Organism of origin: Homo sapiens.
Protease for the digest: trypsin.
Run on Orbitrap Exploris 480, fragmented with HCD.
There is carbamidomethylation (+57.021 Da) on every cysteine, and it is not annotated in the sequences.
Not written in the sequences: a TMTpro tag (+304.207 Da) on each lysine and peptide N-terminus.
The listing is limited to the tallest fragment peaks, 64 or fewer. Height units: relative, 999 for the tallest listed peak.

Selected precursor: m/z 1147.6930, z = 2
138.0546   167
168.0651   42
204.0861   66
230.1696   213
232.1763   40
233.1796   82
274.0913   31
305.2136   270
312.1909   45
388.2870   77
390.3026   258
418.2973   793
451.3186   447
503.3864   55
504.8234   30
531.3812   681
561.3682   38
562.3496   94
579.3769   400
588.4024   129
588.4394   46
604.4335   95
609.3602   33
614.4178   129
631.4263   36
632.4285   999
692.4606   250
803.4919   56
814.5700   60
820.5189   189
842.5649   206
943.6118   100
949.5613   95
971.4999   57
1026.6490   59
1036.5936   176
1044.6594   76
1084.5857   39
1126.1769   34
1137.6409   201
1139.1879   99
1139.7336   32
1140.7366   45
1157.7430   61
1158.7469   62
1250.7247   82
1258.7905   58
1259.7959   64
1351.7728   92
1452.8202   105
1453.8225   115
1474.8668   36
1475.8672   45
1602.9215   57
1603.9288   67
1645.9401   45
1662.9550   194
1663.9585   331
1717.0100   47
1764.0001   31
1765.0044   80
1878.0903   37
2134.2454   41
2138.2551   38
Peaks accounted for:
451.3186,y1 +K
579.3769,y2 +Q
692.4606,y3 +I
820.5189,y4 +Q
949.5613,y5 +E
1036.5936,y6 +S
1137.6409,y7 +T
1250.7247,y8 +L
1351.7728,y9 +T
1452.8202,y10 +T
1662.9550,y12 +PI
1764.0001,y13 +T
418.2973,b1 +L
531.3812,b2 +L
632.4285,b3 +T
842.5649,b5 +PI
943.6118,b6 +T
1044.6594,b7 +T
1157.7430,b8 +L
1258.7905,b9 +T
1474.8668,b11 +SE
1602.9215,b12 +Q
561.3682,y2-H2O
562.3496,y2-NH3
803.4919,y4-NH3
1645.9401,y12-NH3
614.4178,b3-H2O
1026.6490,b7-H2O
1139.7336,b8-H2O
390.3026,a1
503.3864,a2
604.4335,a3
814.5700,a5
1139.1879,p-NH3++
312.1909,internal-LTP
305.2136,intact tag
1140.7366,b8-H2O isotope
1158.7469,b8 isotope
1259.7959,b9 isotope
1453.8225,y10 isotope
1475.8672,b11 isotope
1603.9288,b12 isotope
1663.9585,y12 isotope
Best hit: LLTPITTLTSEQIQK
Probability: 99%
Molecular formula: C91[13C]14H182N20[15N]4O31
Mass error: -1.7 ppm
Intensity explained: 84%
Bonds covered: 13 of 14
Measured neutral mass: 2293.371 Da
Residues the ladder does not order: P4-I5